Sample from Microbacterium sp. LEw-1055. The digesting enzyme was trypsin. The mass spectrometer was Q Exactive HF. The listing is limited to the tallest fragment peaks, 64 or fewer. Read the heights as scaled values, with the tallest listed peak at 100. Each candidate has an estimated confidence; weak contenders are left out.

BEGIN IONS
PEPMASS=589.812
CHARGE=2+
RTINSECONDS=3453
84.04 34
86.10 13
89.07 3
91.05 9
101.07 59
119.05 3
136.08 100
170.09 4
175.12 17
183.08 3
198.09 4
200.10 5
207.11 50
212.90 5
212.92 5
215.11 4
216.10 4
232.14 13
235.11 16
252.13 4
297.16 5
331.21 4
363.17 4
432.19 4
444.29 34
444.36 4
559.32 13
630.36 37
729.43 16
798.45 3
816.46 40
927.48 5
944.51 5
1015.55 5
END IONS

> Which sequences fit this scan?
{"YAQSVADLVGR": 0.99}

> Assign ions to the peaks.
y1 175.12, y2 232.14, y3 331.21, y4 444.29, y5 559.32, y6 630.36, y7 729.43, y8 816.46, y9 944.51, y10 1015.55, b2 235.11, b3 363.17, y2-NH3 215.11, y8-H2O 798.45, b4-H2O 432.19, a2 207.11, internal-QS-H2O 198.09, internal-AQ 200.10, internal-QS 216.10, Imm-Q-NH3 84.04, Imm-L/I 86.10, Imm-Q 101.07, Imm-Y 136.08

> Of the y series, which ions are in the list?
y1, y2, y3, y4, y5, y6, y7, y8, y9 and y10.

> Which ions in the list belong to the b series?
b2 and b3.

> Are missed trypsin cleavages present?
No, none.